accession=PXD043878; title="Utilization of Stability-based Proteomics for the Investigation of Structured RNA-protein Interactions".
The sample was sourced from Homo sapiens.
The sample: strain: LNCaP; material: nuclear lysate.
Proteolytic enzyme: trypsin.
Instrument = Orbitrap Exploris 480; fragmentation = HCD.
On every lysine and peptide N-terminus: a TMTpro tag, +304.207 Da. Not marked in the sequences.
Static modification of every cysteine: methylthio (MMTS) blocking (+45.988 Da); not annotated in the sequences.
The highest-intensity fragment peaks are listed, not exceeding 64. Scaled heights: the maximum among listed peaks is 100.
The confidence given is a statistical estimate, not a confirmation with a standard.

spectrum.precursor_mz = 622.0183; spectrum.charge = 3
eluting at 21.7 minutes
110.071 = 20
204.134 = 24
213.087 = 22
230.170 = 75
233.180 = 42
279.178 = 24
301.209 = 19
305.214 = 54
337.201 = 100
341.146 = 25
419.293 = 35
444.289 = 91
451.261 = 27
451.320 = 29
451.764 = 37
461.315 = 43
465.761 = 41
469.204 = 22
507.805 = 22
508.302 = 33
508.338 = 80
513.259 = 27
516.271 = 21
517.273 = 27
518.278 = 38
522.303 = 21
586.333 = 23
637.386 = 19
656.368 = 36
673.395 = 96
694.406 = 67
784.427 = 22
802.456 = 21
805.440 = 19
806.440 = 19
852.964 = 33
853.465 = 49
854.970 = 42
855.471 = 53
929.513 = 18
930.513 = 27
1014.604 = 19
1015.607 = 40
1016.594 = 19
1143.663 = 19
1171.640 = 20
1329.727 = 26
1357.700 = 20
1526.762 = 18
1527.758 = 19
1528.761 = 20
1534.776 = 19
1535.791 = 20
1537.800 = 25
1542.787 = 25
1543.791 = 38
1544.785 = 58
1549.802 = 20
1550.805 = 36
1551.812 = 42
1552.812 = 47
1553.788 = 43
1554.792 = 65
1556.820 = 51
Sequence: RPDQQLQGEGK
Posterior probability: 0.99
Lower-ranked matches: none close
Modified residues: only the fixed ones | Chemical formula: C67[13C]14H136N20[15N]4O25 | Calculated monoisotopic mass: 1863.0460 Da | Mass error: -6.9 ppm | Matched intensity: 29% | Cleavages seen: 7 of 10 | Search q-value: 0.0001 | Residues whose order the peaks leave open: P2-D3, L6-Q7
Ions assigned: cleaved tag = 305.214, b3(2+) = 337.201, int(PDQ) = 341.146, y1 = 451.320, b1 = 461.315, int(PDQQ) = 469.204, y2 = 508.338, y3 = 637.386, b3-NH3 = 656.368, b3 = 673.395, y4 = 694.406, b4-NH3 = 784.427, y5-NH3 = 805.440, y5-NH3 13C = 806.440, b5 = 929.513